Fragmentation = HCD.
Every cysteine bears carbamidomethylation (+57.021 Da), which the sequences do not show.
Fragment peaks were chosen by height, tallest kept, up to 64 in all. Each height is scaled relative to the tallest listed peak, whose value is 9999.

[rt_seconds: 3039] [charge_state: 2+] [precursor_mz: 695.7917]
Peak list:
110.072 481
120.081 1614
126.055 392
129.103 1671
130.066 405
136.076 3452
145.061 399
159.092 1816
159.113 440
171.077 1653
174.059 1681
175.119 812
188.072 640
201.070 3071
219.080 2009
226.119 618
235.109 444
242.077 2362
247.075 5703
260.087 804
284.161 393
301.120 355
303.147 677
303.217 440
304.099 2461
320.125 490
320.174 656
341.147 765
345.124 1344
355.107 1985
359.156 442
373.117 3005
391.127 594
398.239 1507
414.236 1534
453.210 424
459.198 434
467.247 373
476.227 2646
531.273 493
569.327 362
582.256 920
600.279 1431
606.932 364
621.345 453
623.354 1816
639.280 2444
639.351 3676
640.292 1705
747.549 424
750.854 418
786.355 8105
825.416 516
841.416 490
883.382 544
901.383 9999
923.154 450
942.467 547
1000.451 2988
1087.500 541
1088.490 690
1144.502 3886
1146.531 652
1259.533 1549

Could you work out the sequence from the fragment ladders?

Precursor m/z = 695.7917, charge = 2+, neutral mass = 1389.569 Da.

Beginning at water plus a proton (19.018), read the y ions from the C-terminus:
y2 320.125: +301.107 = maybe D + W; order not shown
y3 476.227: +156.102 = R
y4 639.280: +163.053 = Y
y5 786.355: +147.075 = F
y6 901.383: +115.028 = D
y7 1000.451: +99.068 = V
y8 1087.500: +87.049 = S
y9 1144.502: +57.002 = G
y10 1259.533: +115.031 = D
Difference between MH+ and the last y ion: 131.04 = M

From the N-terminus, the b series, with one proton (1.007) as its origin:
b2 247.075: +246.068 = maybe D + M; order not shown
b3 304.099: +57.024 = G
b4 391.127: +87.028 = S

These steps get as far as MDGSVDFYR[301.107 Da], leaving the gaps open.

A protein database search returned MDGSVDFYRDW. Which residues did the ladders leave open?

Gap 301.107 -> DW (301.106)
Whole peptide: calculated 1389.566 Da, measured 1389.569.

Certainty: confident, 99%
Matched peaks:
120.08 imm(F)
136.08 imm(Y)
145.06 int. GS
159.09 imm(W)
219.08 a2
242.08 int. DGS-18
247.08 b2
260.09 int. DGS
304.10 b3
320.13 y2
320.17 int. YR
359.16 int. DGSV
373.12 b4-18
391.13 b4
459.20 y3-17
476.23 y3
639.28 y4
786.36 y5
883.38 y6-18
901.38 y6
1000.45 y7
1087.50 y8
1144.50 y9
1259.53 y10